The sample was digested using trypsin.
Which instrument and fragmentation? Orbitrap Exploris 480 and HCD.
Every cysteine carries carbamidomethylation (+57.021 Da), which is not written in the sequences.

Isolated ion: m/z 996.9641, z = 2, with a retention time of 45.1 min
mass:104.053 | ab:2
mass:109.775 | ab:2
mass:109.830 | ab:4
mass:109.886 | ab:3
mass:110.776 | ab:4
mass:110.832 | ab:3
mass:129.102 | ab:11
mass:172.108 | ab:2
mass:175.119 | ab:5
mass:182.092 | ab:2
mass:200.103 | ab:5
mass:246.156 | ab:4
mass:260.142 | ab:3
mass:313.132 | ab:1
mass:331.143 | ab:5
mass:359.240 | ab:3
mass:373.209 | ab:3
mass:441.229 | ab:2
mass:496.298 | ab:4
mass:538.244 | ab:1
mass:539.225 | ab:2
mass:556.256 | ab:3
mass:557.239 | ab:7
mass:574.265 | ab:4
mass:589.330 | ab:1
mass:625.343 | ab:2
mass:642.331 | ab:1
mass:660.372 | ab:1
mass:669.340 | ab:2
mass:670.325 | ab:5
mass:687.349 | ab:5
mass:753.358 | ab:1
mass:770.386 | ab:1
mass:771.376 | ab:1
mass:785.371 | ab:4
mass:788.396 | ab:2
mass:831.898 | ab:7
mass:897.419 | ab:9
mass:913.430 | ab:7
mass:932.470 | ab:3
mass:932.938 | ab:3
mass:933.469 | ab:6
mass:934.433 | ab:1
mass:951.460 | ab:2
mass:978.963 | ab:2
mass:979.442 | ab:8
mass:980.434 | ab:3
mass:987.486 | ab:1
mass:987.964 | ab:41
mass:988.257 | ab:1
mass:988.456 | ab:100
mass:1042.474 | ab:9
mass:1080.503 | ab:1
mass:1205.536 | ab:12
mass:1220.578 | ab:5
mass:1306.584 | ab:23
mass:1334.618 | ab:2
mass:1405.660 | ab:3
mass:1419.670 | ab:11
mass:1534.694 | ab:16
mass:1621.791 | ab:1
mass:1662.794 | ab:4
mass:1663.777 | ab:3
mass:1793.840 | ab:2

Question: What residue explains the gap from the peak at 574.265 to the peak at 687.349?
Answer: A gap of 113.084 fits leucine or isoleucine (L/I), residue mass 113.084.

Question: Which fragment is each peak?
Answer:
y1: 175.119
y2: 246.156
y3: 359.240
y4: 496.298
y5: 625.343
y6: 785.371
y7: 913.430
y8: 1042.474
y9: 1205.536
y10: 1306.584
y11: 1419.670
y12: 1534.694
y13: 1662.794
y13²⁺: 831.898
y14: 1793.840
y14²⁺: 897.419
y15²⁺: 932.938
b2: 200.103
b3: 331.143
b5: 574.265
b6: 687.349
b7: 788.396
b8: 951.460
b9: 1080.503
b2-H2O: 182.092
b3-H2O: 313.132
b4-H2O: 441.229
b5-H2O: 556.256
b5-NH3: 557.239
b6-H2O: 669.340
b6-NH3: 670.325
b7-H2O: 770.386
b7-NH3: 771.376
b8-NH3: 934.433
a2: 172.108
parent-H2O²⁺: 987.964
parent-NH3²⁺: 988.456
int. MK: 260.142
imm. M: 104.053

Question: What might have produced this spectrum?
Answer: QAMKDITYEQCEHLAR (prob. 0.99)
Likely interfering peptide: AKEFIANPYNDETKPEK (2+), giving y3 373.209, b5 589.330, b6 660.372, y10 1220.578, y11 1334.618, y12 1405.660, b14 1621.791